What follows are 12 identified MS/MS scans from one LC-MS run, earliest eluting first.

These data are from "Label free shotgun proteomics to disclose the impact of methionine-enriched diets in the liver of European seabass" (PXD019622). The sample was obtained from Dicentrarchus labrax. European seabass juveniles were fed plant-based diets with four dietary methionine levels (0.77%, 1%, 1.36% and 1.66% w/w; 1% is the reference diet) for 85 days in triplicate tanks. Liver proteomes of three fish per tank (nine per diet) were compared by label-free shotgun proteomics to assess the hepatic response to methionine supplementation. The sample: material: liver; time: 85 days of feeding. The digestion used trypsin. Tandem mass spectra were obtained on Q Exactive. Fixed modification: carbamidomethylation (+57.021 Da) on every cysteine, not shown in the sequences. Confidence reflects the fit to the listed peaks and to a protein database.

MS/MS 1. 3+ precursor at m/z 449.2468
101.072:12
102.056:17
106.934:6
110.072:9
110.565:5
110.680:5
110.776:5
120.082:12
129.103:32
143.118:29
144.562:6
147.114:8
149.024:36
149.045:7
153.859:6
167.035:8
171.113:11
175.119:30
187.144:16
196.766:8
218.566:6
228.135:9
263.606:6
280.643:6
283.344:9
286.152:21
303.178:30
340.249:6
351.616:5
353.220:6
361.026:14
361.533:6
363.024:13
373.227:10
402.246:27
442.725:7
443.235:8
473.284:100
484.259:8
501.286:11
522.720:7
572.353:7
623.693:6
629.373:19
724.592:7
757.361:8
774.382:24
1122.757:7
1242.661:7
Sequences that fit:
* KLMQESGVAVQR - very strong
Chemical formula: C56H100N18O18S | Intensity explained: 56% | Bonds covered: 8 of 11
Peaks accounted for: 101.072 immonium Q, 102.056 immonium E, 143.118 VA-CO internal, 171.113 VA internal, 175.119 y(1), 228.135 VQ internal, 286.152 y(2)-NH3, 303.178 y(2), 373.227 b(3), 402.246 y(3), 473.284 y(4), 484.259 b(4)-NH3, 501.286 b(4), 572.353 y(5), 629.373 y(6), 757.361 b(7)-NH3, 774.382 b(7)

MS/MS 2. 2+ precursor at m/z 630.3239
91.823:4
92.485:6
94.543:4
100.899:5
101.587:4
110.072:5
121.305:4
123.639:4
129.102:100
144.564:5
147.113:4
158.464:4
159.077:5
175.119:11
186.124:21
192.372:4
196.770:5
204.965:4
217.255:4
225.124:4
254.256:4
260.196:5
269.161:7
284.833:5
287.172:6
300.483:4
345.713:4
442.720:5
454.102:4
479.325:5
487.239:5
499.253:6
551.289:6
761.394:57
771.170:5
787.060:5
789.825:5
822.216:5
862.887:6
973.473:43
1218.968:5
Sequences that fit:
* TGKPDPNEVFR - strong
Chemical formula: C55H86N16O18 | Intensity explained: 36% | Bonds covered: 4 of 10
Peaks accounted for: 159.077 b(2), 175.119 y(1), 269.161 b(3)-H2O, 287.172 b(3), 487.239 y(8)^2, 499.253 b(5), 551.289 y(9)^2, 761.394 y(6), 973.473 y(8)

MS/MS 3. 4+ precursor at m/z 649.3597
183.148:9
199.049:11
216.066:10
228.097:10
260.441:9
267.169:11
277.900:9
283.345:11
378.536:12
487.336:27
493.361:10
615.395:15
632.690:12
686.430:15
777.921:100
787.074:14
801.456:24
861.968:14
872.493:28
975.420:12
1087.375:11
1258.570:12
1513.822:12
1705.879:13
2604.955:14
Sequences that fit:
* VQLRPTVRPASSFDPAADAQALRK - strong
Chemical formula: C113H188N36O34 | Intensity explained: 52% | Bonds covered: 6 of 23
Peaks accounted for: 487.336 y(4), 615.395 y(5), 686.430 y(6), 777.921 b(14)^2, 801.456 y(7), 861.968 b(16)^2, 872.493 y(8)

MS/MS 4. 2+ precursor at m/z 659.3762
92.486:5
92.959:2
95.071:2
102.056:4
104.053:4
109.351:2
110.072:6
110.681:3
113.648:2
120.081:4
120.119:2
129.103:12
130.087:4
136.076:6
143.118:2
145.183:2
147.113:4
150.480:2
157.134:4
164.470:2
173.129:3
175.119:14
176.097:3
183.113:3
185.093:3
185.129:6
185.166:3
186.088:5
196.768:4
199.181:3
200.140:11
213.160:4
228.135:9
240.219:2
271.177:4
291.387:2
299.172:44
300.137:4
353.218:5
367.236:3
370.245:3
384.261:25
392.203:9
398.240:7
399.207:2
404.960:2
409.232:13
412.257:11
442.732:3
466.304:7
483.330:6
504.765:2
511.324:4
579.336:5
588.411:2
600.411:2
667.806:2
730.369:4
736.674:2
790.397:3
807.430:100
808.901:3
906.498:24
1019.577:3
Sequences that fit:
* LANIVPMAVPHR - very strong
Chemical formula: C59H100N18O14S | Intensity explained: 73% | Bonds covered: 7 of 11
Peaks accounted for: 104.053 immonium M, 110.072 immonium H, 157.134 a(2), 175.119 y(1), 185.129 b(2), 185.166 IV-CO internal, 186.088 AN internal, 200.140 NI-CO internal, 213.160 IV internal, 228.135 NI internal, 271.177 a(3), 299.172 b(3), 300.137 PMA internal, 384.261 a(4), 392.203 y(3)-NH3, 398.240 ANIV internal, 399.207 VPMA internal, 409.232 y(3), 412.257 b(4), 483.330 a(5), 511.324 b(5), 579.336 y(5), 790.397 y(7)-NH3, 807.430 y(7), 906.498 y(8), 1019.577 y(9)

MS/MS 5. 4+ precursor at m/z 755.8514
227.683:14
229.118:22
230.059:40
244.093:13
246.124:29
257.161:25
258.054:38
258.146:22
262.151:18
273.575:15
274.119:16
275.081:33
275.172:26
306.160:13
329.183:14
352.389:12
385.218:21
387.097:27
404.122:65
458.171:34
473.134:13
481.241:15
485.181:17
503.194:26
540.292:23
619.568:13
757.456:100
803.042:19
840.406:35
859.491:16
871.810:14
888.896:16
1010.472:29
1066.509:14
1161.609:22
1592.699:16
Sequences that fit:
* CNEVISWLDKNQTAERDEYEHQQK - strong
Chemical formula: C127H194N38O46S | Intensity explained: 38% | Bonds covered: 6 of 23
Peaks accounted for: 257.161 y(2)-H2O, 258.054 b(2)-NH3, 258.146 y(2)-NH3, 275.081 b(2), 275.172 y(2), 385.218 y(3)-H2O, 387.097 b(3)-NH3, 404.122 b(3), 485.181 b(4)-H2O, 503.194 b(4), 540.292 y(4), 1066.509 y(17)^2

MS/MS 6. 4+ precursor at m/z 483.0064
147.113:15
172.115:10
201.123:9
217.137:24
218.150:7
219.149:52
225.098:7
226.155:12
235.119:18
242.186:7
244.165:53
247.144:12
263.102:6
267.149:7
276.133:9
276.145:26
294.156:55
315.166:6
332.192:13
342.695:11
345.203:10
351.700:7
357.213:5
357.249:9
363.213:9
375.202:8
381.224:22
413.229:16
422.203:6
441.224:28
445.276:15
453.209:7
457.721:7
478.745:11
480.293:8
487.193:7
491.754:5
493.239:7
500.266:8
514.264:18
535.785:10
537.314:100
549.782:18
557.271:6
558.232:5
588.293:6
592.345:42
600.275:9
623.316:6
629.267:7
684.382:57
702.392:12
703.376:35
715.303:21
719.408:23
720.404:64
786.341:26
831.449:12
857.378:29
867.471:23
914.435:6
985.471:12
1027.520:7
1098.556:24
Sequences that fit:
* LKDISHFDAAFFGVHPK - very strong
Chemical formula: C92H133N23O23 | Intensity explained: 43% | Bonds covered: 11 of 16
Peaks accounted for: 147.113 y(1), 226.155 y(2)-H2O, 242.186 b(2), 244.165 y(2), 294.156 GVH internal, 342.695 y(6)^2, 357.213 b(3), 363.213 y(3)-H2O, 381.224 y(3), 441.224 FGVH internal, 453.209 DISH internal, 478.745 b(8)^2, 480.293 y(4), 487.193 SHFD internal, 514.264 b(9)^2, 537.314 y(5), 549.782 b(10)^2, 623.316 b(11)^2, 684.382 y(6), 831.449 y(7), 1027.520 b(9), 1098.556 b(10)
Probable co-eluting peptide: VFQFLNAK, charge 2, m/z 483.77; its peaks: 218.150 y(2), 247.144 b(2), 332.192 y(3), 375.202 b(3), 445.276 y(4), 592.345 y(5), 720.404 y(6), 867.471 y(7)

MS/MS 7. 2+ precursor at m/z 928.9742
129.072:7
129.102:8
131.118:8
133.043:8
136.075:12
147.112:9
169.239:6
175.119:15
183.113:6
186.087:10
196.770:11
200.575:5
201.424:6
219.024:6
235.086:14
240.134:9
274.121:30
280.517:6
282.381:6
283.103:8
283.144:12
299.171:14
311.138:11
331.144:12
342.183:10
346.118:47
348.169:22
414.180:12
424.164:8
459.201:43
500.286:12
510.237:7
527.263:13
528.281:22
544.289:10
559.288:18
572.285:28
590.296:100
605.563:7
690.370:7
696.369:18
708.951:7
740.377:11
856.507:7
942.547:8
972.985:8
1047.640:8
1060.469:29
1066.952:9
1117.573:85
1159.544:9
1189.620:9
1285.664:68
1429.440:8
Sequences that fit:
* LCGQLPAPPSFVPGAMSK - strong
Chemical formula: C83H133N21O23S2 | Intensity explained: 59% | Bonds covered: 7 of 17
Peaks accounted for: 129.102 y(1)-H2O, 133.043 immonium C(cam), 147.112 y(1), 186.087 GQ internal, 274.121 b(2), 299.171 GQL internal, 331.144 b(3), 346.118 CGQ internal, 459.201 b(4), 528.281 PPSFV internal, 544.289 a(5), 559.288 y(11)^2, 572.285 b(5), 590.296 y(6), 740.377 b(7), 1117.573 y(11), 1285.664 y(13)

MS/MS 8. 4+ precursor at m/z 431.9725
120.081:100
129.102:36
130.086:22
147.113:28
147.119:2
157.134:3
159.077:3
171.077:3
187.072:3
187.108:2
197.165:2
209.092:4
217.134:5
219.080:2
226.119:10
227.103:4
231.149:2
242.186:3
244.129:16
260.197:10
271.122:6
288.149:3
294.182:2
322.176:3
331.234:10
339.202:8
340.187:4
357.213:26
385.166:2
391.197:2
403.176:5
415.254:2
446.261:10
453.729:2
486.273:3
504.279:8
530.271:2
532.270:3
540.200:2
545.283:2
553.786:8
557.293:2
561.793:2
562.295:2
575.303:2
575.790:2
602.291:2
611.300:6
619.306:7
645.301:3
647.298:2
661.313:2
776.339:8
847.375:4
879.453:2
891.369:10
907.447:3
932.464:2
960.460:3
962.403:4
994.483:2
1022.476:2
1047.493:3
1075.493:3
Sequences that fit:
* KDLFDMRPFEDALK - very strong
Chemical formula: C78H121N19O23S | Intensity explained: 77% | Bonds covered: 10 of 13
Peaks accounted for: 120.081 immonium F, 129.102 y(1)-H2O, 130.086 y(1)-NH3, 147.113 y(1), 159.077 DA-CO internal, 187.072 DA internal, 226.119 b(2)-H2O, 227.103 b(2)-NH3, 242.186 y(2)-H2O, 244.129 b(2), 260.197 y(2), 288.149 MR internal, 331.234 y(3), 339.202 b(3)-H2O, 340.187 b(3)-NH3, 357.213 b(3), 403.176 DMR internal, 446.261 y(4), 453.729 b(7)^2, 486.273 b(4)-H2O, 504.279 b(4), 530.271 RPFE internal, 532.270 MRPF internal, 553.786 y(9)^2, 557.293 y(5)-H2O, 575.303 y(5), 575.790 b(9)^2, 611.300 y(10)^2, 619.306 b(5)

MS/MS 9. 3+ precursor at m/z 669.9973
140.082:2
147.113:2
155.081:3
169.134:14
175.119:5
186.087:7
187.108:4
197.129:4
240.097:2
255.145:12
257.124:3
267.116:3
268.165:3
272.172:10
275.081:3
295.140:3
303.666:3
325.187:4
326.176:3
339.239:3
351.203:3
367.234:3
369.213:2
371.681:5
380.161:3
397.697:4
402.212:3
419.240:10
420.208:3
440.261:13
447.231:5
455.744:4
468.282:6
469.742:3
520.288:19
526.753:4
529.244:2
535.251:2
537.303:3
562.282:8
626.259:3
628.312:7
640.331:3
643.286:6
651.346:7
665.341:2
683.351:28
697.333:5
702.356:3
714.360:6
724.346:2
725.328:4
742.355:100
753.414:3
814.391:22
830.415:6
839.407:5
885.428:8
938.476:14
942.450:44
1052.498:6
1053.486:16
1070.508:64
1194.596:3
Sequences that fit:
* VPGITCNPVQGAMYTFPR - strong
Chemical formula: C89H138N24O25S2 | Intensity explained: 81% | Bonds covered: 15 of 17
Peaks accounted for: 155.081 PG internal, 169.134 a(2), 175.119 y(1), 186.087 QG internal, 197.129 b(2), 255.145 y(2)-NH3, 257.124 QGA internal, 268.165 PGI internal, 272.172 y(2), 275.081 CN internal, 325.187 PVQ internal, 339.239 a(4), 367.234 b(4), 369.213 PGIT internal, 402.212 y(3)-NH3, 419.240 y(3), 468.282 b(5), 520.288 y(4), 526.753 y(9)-H2O^2, 529.244 PGITC internal, 628.312 b(6), 643.286 PGITCN internal, 665.341 y(5)-H2O, 683.351 y(5), 714.360 a(7), 724.346 b(7)-H2O, 725.328 b(7)-NH3, 742.355 b(7), 814.391 y(6), 839.407 b(8), 885.428 y(7), 938.476 b(9), 942.450 y(8), 1052.498 y(9)-H2O, 1053.486 y(9)-NH3, 1070.508 y(9), 1194.596 b(12)

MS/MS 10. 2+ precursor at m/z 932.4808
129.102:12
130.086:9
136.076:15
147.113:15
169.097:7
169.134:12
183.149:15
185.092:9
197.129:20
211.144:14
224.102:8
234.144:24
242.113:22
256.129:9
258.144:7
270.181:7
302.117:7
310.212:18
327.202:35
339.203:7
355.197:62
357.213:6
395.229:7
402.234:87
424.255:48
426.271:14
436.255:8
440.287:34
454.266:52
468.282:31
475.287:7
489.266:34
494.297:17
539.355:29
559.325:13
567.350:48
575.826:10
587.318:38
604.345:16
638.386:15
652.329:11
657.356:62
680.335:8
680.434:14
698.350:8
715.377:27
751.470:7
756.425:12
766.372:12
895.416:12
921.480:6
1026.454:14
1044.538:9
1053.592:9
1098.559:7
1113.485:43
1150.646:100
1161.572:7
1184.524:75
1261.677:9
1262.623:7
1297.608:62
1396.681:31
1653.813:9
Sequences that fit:
* LPSGLVIASMENYSPASK - very strong
Chemical formula: C82H134N20O27S | Intensity explained: 63% | Bonds covered: 14 of 17
Peaks accounted for: 129.102 y(1)-H2O, 130.086 y(1)-NH3, 136.076 immonium Y, 147.113 y(1), 169.097 PA internal, 183.149 a(2), 185.092 PS internal, 211.144 b(2), 224.102 PSG-H2O internal, 234.144 y(2), 242.113 PSG internal, 256.129 SPA internal, 258.144 SGL internal, 270.181 a(3), 327.202 a(4), 355.197 b(4), 357.213 SGLV internal, 402.234 y(4), 440.287 a(5), 454.266 PSGLV internal, 468.282 b(5), 489.266 y(5), 539.355 a(6), 567.350 b(6), 652.329 y(6), 680.434 b(7), 751.470 b(8), 766.372 y(7), 895.416 y(8), 1026.454 y(9), 1113.485 y(10), 1184.524 y(11), 1297.608 y(12), 1396.681 y(13), 1653.813 y(16)

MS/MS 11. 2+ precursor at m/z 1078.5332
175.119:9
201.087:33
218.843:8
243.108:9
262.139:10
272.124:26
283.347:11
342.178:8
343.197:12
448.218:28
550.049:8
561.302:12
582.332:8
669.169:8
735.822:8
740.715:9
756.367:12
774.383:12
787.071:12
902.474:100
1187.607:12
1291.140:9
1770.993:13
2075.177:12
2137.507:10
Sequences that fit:
* AEAVNGPTTQDGLPPFIWDK - strong
Chemical formula: C98H146N24O31 | Intensity explained: 60% | Bonds covered: 7 of 19
Peaks accounted for: 201.087 b(2), 262.139 y(2), 272.124 b(3), 342.178 PPF internal, 448.218 y(3), 561.302 y(4), 756.367 PPFIWD internal, 902.474 y(7), 1187.607 y(10)

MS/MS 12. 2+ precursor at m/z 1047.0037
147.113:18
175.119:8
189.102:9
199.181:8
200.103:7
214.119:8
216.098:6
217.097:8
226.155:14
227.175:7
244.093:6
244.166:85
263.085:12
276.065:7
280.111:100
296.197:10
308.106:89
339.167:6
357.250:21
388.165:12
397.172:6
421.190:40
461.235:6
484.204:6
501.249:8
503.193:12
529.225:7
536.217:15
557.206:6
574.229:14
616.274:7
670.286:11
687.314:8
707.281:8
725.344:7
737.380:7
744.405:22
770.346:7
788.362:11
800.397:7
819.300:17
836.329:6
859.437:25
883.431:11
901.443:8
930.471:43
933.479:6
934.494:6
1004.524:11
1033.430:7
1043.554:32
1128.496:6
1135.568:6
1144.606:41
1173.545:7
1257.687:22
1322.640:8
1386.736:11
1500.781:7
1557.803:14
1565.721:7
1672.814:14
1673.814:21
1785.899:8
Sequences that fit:
* CFLDGNELTLADCNLLPK - very strong
Chemical formula: C90H145N23O30S2 | Intensity explained: 75% | Bonds covered: 14 of 17
Peaks accounted for: 147.113 y(1), 199.181 LL-CO internal, 216.098 NE-CO internal, 226.155 y(2)-H2O, 227.175 LL internal, 244.093 NE internal, 244.166 y(2), 276.065 DC internal, 280.111 a(2), 308.106 b(2), 357.250 y(3), 388.165 CNL internal, 421.190 b(3), 501.249 CNLL internal, 503.193 DCNL internal, 536.217 b(4), 707.281 b(6), 744.405 y(6), 819.300 b(7)-NH3, 836.329 b(7), 859.437 y(7), 930.471 y(8), 1033.430 b(9)-NH3, 1043.554 y(9), 1144.606 y(10), 1257.687 y(11), 1386.736 y(12), 1500.781 y(13), 1557.803 y(14), 1672.814 y(15), 1673.814 y(15) 13C, 1785.899 y(16)